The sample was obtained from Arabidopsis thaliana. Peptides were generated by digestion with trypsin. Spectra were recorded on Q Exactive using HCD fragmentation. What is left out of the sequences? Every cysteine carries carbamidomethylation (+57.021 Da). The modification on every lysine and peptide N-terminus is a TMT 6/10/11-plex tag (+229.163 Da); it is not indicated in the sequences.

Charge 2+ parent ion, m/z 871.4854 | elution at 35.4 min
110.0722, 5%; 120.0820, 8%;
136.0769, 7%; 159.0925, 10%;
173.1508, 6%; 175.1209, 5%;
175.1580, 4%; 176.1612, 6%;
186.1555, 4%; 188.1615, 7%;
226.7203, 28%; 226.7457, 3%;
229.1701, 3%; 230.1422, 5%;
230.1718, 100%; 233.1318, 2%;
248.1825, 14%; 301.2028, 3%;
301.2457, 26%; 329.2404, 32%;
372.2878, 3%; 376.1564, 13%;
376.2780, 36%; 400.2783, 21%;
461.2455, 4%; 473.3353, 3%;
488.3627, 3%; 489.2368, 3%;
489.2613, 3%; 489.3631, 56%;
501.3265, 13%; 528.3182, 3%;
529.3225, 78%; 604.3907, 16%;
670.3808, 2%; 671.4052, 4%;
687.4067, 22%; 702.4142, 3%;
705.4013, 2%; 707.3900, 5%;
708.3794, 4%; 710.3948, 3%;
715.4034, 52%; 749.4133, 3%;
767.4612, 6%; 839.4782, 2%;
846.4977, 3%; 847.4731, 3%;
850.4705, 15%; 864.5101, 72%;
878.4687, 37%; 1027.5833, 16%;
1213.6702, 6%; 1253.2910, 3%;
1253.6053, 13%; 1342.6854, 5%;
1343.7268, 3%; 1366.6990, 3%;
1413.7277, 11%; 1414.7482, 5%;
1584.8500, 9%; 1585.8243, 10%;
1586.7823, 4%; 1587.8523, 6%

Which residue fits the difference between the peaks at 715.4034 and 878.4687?
The spacing comes out at 163.0653. That corresponds to tyrosine (Y), residue mass 163.0633.

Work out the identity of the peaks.
136.0769 (Imm-Y), 159.0925 (Imm-W), 230.1718 (intact tag), 301.2457 (a1), 329.2404 (b1), 372.2878 (a2), 376.1564 (internal PYD), 376.2780 (y1), 400.2783 (b2), 489.2368 (internal PYDI), 489.3631 (y2), 501.3265 (a3), 529.3225 (b3), 604.3907 (y3), 687.4067 (a4), 715.4034 (b4), 767.4612 (y4), 846.4977 (y5-H2O), 847.4731 (y5-NH3), 850.4705 (a5), 864.5101 (y5), 878.4687 (b5), 1027.5833 (y6), 1213.6702 (y7), 1253.6053 (b8), 1342.6854 (y8), 1366.6990 (b9), 1413.7277 (y9), 1414.7482 (y9 isotope)

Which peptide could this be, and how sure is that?
VAEWYPYDIK - 0.90

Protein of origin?
Small ribosomal subunit protein mS33 (C24_LOCUS24522, A0A5S9YBM0), residues 111 to 120 (not unique: other genes encoding it, 3).

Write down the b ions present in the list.
b1, b2, b3, b4, b5, b8 and b9.

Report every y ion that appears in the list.
y1, y2, y3, y4, y5, y6, y7, y8 and y9.

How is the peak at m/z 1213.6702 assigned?
Ion y7 is the peak at m/z 1213.6702: the last 7 residues (WYPYDIK), charge 1+.